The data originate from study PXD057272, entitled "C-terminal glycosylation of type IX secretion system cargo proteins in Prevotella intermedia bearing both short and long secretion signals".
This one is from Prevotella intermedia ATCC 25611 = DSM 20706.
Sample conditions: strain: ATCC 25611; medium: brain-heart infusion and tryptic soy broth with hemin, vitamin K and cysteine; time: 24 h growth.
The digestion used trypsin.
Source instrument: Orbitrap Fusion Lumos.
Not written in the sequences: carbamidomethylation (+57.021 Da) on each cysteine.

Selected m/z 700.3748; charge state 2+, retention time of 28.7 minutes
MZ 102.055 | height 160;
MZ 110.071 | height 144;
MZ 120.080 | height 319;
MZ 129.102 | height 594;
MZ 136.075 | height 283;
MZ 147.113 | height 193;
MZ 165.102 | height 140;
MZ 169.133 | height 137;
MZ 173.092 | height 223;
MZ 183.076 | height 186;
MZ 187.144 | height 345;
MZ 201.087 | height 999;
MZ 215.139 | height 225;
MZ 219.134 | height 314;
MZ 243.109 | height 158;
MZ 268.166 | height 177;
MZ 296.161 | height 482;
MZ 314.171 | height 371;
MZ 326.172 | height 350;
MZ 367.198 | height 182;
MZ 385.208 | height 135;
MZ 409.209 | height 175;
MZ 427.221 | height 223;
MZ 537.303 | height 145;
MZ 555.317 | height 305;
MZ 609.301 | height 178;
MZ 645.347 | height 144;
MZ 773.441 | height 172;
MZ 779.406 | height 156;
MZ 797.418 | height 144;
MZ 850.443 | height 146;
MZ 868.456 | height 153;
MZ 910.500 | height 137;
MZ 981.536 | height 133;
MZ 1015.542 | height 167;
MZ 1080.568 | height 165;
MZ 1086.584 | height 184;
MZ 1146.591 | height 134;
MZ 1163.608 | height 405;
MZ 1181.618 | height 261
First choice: EALANQKPVETIS, probability 0.99
Calculated monoisotopic mass: 1398.7355 Da
Explained intensity: 63%
Backbone bonds with an ion: 7 of 12
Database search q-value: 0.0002
Observed mass: 1398.735 Da
Assignments: a1 102.055 | a2 173.092 | b2-H2O 183.076 | internal TI-CO 187.144 | b2 201.087 | internal TI 215.139 | y2 219.134 | internal NQ 243.109 | b3-H2O 296.161 | b3 314.171 | internal PVE 326.172 | b4-H2O 367.198 | b4 385.208 | internal PVET 427.221 | b6-H2O 609.301 | y6 645.347 | y7 773.441 | y9 1015.542 | b10 1080.568 | y10 1086.584 | b11-H2O 1163.608 | b11 1181.618